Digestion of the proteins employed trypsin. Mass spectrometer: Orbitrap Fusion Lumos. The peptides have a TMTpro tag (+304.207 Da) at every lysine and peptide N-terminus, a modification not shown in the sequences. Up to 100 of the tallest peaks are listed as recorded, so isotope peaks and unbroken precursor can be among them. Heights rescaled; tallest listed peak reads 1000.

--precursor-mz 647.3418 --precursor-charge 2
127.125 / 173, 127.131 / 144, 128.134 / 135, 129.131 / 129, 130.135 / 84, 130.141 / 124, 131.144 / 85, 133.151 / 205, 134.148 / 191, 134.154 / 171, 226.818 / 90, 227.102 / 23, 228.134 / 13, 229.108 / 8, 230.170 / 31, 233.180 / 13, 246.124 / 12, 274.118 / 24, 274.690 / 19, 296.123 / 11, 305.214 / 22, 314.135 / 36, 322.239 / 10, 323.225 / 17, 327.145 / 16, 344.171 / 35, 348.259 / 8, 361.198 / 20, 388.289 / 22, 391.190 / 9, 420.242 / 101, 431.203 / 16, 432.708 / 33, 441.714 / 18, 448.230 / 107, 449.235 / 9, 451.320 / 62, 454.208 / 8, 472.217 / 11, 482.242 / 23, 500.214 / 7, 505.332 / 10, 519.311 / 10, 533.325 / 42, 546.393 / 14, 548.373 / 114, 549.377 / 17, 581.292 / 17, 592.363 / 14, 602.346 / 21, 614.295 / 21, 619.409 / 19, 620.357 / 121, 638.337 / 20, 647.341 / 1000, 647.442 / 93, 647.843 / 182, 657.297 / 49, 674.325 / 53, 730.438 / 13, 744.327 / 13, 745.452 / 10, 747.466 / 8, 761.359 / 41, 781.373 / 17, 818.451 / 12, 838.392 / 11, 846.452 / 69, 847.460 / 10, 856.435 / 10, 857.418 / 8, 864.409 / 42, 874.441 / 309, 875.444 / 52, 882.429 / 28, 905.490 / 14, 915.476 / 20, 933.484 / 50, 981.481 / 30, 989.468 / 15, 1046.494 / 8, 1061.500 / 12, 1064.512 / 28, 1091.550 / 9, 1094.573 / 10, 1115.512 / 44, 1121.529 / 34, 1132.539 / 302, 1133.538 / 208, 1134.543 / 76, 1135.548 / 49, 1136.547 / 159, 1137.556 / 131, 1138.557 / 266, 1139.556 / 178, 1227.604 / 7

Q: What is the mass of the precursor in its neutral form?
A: 1292.669 Da, from (m/z − 1.00728) × 2.

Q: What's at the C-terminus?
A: Arginine, i.e. R.

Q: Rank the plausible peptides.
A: DLSPESWR
How sure: 0.99

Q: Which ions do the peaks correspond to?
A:
| m/z | ion |
|---|---|
| 647.341 | p++ |
| 874.441 | y7 |
| 133.151 | reporter |
| 134.148 | reporter |
| 647.843 | p++ iso1 |
| 127.125 | reporter |
| 134.154 | reporter |
| 127.131 | reporter |
| 128.134 | reporter |
| 129.131 | reporter |
| 130.141 | reporter |
| 620.357 | b3 |
| 448.230 | y3 |
| 420.242 | b1 |
| 131.144 | reporter |
| 130.135 | reporter |
| 846.452 | b5 |
| 674.325 | y5 |
| 875.444 | y7 iso1 |
| 933.484 | b6 |
| 657.297 | y5-NH3 |
| 533.325 | b2 |
| 761.359 | y6 |
| 314.135 | SPE internal |
| 344.171 | y2-NH3 |
| 305.214 | intact tag |
| 602.346 | b3-H2O |
| 361.198 | y2 |
| 915.476 | b6-H2O |
| 638.337 | p-H2O++ |
| 431.203 | y3-NH3 |
| 905.490 | a6 |
| 592.363 | a3 |
| 744.327 | y6-NH3 |
| 296.123 | SPE-H2O internal |
| 856.435 | y7-H2O |
| 847.460 | b5 iso1 |
| 505.332 | a2 |
| 449.235 | y3 iso1 |
| 857.418 | y7-NH3 |
| 500.214 | PESW internal |

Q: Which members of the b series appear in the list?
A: b1, b2, b3, b5 and b6.

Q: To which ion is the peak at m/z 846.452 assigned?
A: You are looking at b5 at m/z 846.452, which corresponds to the first 5 residues (DLSPE), charge 1+.

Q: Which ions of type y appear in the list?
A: y2, y3, y5, y6 and y7.